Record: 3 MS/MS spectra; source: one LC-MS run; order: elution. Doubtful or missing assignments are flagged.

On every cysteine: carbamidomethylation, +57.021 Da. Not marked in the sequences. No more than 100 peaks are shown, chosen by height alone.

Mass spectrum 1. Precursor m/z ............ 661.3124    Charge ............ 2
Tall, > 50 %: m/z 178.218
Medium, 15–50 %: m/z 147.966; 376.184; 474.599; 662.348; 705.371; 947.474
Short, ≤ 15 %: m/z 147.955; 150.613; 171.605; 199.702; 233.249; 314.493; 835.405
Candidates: {"EMNLESK[+114.0429]SGGR": "60%"}
Neutral mass: 1320.610 Da
Fragment assignments:
705.37,y6
947.47,y8

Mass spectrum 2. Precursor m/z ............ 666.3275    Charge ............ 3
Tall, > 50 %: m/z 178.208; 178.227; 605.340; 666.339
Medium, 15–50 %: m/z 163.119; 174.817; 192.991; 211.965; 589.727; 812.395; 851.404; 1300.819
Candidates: {"MK[+114.0429]LVMEDGKMDPVAYR": "50%", "MKLVMEDGK[+114.0429]MDPVAYR": "10%"}
Neutral mass: 1995.961 Da
Fragment assignments under the best match:
605.34,y5
812.40,y14(2+)
851.40,y7

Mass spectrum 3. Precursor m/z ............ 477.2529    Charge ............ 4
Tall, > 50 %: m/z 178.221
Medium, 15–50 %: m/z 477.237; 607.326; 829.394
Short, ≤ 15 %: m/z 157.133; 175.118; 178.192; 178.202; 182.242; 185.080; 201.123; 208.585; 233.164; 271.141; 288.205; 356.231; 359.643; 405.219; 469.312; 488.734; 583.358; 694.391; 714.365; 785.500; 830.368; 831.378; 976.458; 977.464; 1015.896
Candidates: {"LK[+114.0429]LNYAIFDEGHMLK": "90%"}
Precursor error: +0.3 ppm; Matched intensity: 22%; Neutral mass: 1904.982 Da
Fragment assignments:
356.23,b2
469.31,b3
488.73,y8(2+)
583.36,b4
714.37,y6
829.39,y7
976.46,y8
977.46,y8 iso1

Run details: Sample organism: Homo sapiens. The study maps ubiquitylation sites in the ubiquitin ligase mysterin by ubiquitin remnant (K-ε-GG) profiling. HEK293T cells transiently expressed FLAG-tagged wild-type mysterin or its RING finger, RZ finger, ATPase, or combined mutants, or an empty mock control, each in duplicate. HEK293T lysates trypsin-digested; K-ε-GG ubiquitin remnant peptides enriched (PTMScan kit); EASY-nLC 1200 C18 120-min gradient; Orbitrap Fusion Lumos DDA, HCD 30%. Proteins were digested with trypsin. Spectra from Orbitrap Fusion Lumos, fragmentation method HCD.